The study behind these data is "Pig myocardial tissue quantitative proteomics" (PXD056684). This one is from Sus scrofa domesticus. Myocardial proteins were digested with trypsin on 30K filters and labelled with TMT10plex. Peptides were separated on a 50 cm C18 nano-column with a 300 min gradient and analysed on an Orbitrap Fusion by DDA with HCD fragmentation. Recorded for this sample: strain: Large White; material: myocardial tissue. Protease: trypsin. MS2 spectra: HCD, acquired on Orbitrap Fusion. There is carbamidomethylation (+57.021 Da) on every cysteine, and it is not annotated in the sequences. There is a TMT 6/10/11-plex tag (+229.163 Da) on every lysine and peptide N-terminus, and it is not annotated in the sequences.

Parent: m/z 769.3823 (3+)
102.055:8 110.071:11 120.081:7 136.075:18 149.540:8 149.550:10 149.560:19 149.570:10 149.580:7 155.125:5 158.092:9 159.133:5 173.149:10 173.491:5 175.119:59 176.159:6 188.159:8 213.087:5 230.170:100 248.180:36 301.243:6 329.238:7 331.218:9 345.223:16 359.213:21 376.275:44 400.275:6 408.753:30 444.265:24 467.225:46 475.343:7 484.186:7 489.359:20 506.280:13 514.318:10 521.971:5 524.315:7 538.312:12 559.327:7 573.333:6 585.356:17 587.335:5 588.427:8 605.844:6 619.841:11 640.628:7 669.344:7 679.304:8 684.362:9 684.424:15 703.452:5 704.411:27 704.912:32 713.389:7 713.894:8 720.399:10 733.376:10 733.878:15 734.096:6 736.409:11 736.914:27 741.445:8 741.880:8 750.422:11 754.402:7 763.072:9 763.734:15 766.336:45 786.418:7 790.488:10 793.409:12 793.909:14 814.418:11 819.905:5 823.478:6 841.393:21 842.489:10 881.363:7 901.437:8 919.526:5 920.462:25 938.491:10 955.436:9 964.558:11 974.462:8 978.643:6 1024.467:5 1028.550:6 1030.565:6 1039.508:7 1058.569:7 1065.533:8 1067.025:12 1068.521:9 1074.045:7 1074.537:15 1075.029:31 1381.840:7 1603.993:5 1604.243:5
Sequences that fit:
1. EFYGDNIKDSPDYER	99%
Theoretical neutral mass: 2305.1268 Da
Bond coverage: 11 of 14
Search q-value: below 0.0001
Order not fixed by the main ion series: G4-D5, P11-D12, Y13-E14
Matched peaks: 175.119 = y(1)+, 467.225 = y(3)+, 679.304 = y(5)+, 766.336 = y(6)+, 881.363 = y(7)+, 733.376 = y(10)++, 974.462 = y(14)++, 359.213 = b(1)+, 506.280 = b(2)+, 669.344 = b(3)+, 841.393 = b(5)+, 955.436 = b(6)+, 1068.521 = b(7)+, 713.389 = b(8)++, 814.418 = b(10)++, 920.462 = b(12)++, 158.092 = y(1)-NH3+, 331.218 = a(1)+, 102.055 = imm E, 120.081 = imm F, 136.075 = imm Y, 230.170 = intact tag, 713.894 = b(8)++ M+1, 733.878 = y(10)++ M+1